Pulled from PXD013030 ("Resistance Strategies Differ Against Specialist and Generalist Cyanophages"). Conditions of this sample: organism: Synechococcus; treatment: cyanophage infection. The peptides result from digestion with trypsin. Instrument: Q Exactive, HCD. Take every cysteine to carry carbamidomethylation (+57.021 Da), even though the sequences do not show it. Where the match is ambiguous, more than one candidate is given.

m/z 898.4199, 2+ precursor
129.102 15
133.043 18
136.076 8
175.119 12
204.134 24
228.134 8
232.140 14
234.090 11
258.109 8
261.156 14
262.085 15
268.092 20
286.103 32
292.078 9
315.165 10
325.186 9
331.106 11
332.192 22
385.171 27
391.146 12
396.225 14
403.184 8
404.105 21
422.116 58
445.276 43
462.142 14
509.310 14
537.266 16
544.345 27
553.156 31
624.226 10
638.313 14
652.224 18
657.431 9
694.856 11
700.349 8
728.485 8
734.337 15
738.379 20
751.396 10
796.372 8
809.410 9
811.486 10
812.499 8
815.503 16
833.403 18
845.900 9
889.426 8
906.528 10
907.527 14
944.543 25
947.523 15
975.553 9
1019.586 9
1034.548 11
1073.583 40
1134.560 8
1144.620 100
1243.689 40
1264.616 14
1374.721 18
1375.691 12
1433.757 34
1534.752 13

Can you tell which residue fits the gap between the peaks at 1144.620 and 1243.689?
The peaks are 99.069 apart, matching valine (V) with residue mass 99.068.

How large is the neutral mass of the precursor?
Multiplying (m/z − 1.00728) by 2 gives a neutral mass of 1794.825 Da.

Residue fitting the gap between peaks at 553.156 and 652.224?
Gap: 99.068 | Match: valine (V) | Residue mass: 99.068

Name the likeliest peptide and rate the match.
1. CTCMVAEESAIVLQGK	near certain, 99%

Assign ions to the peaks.
y2 +GK 204.134
y3 +Q 332.192
y4 +L 445.276
y5 +V 544.345
y6 +I 657.431
y8 +SA 815.503
y9 +E 944.543
y10 +E 1073.583
y11 +A 1144.620
y12 +V 1243.689
y13 +M 1374.721
y14 +C 1534.752
b2 +CT 262.085
b3 +C 422.116
b4 +M 553.156
b5 +V 652.224
y1-H2O 129.102
y3-NH3 315.165
b3-H2O 404.105
a1 133.043
a2 234.090
a5 624.226
int(CM) 292.078
int(CMV) 391.146

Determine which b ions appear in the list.
b2, b3, b4 and b5.

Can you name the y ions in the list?
y2, y3, y4, y5, y6, y8, y9, y10, y11, y12, y13 and y14.